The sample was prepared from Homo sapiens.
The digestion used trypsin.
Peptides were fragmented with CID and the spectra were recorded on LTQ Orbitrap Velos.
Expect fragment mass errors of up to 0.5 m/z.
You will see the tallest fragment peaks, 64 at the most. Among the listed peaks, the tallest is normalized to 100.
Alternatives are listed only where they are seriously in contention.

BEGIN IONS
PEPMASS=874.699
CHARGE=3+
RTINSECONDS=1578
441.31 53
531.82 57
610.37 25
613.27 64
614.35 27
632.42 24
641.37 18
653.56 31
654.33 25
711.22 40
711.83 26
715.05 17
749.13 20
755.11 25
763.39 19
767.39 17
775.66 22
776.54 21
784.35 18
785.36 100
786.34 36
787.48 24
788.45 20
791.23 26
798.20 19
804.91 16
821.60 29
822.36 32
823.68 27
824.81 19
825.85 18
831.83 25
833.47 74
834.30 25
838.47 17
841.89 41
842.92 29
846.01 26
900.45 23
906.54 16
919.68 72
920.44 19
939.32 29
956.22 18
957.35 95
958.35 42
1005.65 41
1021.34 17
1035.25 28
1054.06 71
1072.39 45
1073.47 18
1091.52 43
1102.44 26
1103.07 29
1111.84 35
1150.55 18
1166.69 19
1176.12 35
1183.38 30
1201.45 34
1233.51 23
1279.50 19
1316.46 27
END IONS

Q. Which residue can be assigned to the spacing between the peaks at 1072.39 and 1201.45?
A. Delta = 129.06; match: glutamate (E) (residue mass 129.04).

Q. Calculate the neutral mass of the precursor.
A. Taking the proton mass 1.00728 off the m/z and then multiplying by 3 gives 2621.075 Da.

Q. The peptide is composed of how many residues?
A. Residue count: 25.

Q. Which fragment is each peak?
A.
441.31: y_5
613.27: y_7
785.36: y_9
900.45: y_10
957.35: y_11
1072.39: y_12
1201.45: y_13
1316.46: y_14
838.47: y_17 2+
1054.06: y_20 2+
1111.84: y_21 2+
1176.12: y_22 2+
822.36: y_23 3+
846.01: y_24 3+
531.82: b_9 2+
711.22: b_12 2+
833.47: b_14 2+
919.68: b_16 2+
1005.65: b_18 2+
1091.52: b_20 2+
763.39: b_7-H2O
614.35: y_7 isotope
786.34: y_9 isotope
958.35: y_11 isotope
1073.47: y_12 isotope

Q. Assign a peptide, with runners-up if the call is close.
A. SALEDK[Label:13C(6)15N(2)]ER[Label:13C(6)15N(4)]DEDDEDGDGDGDGATGK[Label:13C(6)15N(2)]
Match confidence: 99%

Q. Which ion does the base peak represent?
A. m/z 785.36 is assigned as y_9, that is, the last 9 residues (GDGDGATGK), charge 1+.

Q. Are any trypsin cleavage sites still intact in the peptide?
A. Zero.

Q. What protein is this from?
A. Methionine aminopeptidase 2 (METAP2, P50579), residues 74 to 98.